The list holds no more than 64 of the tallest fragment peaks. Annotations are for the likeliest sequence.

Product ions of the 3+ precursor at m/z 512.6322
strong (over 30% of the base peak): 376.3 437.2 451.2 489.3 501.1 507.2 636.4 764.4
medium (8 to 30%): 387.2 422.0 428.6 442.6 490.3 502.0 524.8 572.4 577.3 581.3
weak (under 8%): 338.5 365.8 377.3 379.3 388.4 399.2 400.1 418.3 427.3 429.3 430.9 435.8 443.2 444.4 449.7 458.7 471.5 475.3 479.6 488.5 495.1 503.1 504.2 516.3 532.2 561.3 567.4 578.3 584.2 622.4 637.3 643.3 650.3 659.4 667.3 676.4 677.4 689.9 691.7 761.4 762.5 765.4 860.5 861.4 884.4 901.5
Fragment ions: 376.3 y1; 561.3 y3; 676.4 y4; 577.3 b3; 761.4 b5; 860.5 b6; 422.0 b6-H2O²⁺; 677.4 y4 isotope
Putative IDs:
#1 (tmt)-FSLPSVDGQK(tmt) [firm]
Cleavages seen: 5 of 9; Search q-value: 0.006

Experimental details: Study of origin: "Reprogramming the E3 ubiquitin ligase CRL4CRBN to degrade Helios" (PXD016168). Source species: Homo sapiens. Proteins were cut into peptides with trypsin. Run on Orbitrap Fusion Lumos, fragmented with CID. Fragment masses are of low resolution, good to about 0.5 m/z.